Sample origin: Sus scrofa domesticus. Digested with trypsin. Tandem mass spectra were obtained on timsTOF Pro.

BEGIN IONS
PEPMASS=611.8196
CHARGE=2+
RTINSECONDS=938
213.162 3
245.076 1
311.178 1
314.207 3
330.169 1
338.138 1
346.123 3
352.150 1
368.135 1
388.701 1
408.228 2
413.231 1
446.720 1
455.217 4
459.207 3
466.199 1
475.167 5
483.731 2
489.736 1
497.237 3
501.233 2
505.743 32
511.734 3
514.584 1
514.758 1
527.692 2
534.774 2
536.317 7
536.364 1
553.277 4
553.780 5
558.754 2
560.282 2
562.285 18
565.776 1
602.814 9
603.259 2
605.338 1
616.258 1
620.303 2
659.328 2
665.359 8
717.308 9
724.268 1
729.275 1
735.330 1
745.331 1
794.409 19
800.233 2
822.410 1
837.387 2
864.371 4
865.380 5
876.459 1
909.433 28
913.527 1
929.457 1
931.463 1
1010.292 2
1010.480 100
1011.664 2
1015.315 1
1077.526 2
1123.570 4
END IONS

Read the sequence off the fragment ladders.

The precursor appears at m/z 611.8196 with charge 2+; its neutral mass is 1221.625 Da.

The y series is read from the C-terminus and starts from water plus a proton (19.018):
y ion 408.228: +389.210 = a gap that this step does not resolve
y ion 536.317: +128.089 = K
y ion 665.359: +129.042 = E
y ion 794.409: +129.050 = E
y ion 909.433: +115.024 = D
y ion 1010.480: +101.047 = T
y ion 1123.570: +113.090 = L/I
Step from the final y ion to the whole peptide (MH+): 99.06 = V

b series, N-terminal residue first, counted from a proton (1.007):
b2 213.162: +212.155 = tentatively L/I + V, order unknown
b3 314.207: +101.045 = T
b ion 929.457: +615.250 = a gap that this step does not resolve
End of the b ladder to MH+ - H2O: 275.16 = tentatively F + K, order unknown

b 929.457 plus y 408.228 differs from the neutral mass plus two protons by 114.05 = N

Result: VLTDEEKN[275.16], incomplete where a mass is shown. L stands for leucine or isoleucine, which have the same mass.

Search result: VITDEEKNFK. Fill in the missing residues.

FK weighs 275.163, for the gap of 275.16.
The whole peptide comes to 1221.624 Da, against 1221.625 measured.

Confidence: firm
Ions assigned: y8 (1010.480), y8(2+) (505.743), y7 (909.433), y6 (794.409), y9(2+) (562.285), prec-18(2+) (602.814), y5 (665.359), y4 (536.317), internal TDEE (475.167), y9-17(2+) (553.780), y9 (1123.570), y9-18(2+) (553.277), y7(2+) (455.217), b3 (314.207), b2 (213.162), y8-17(2+) (497.237), internal ITDE (459.207), internal TDE (346.123), y3 (408.228), internal EEKN (501.233), internal ITD (330.169), b8 (929.457), y6-18(2+) (388.701), internal DE (245.076)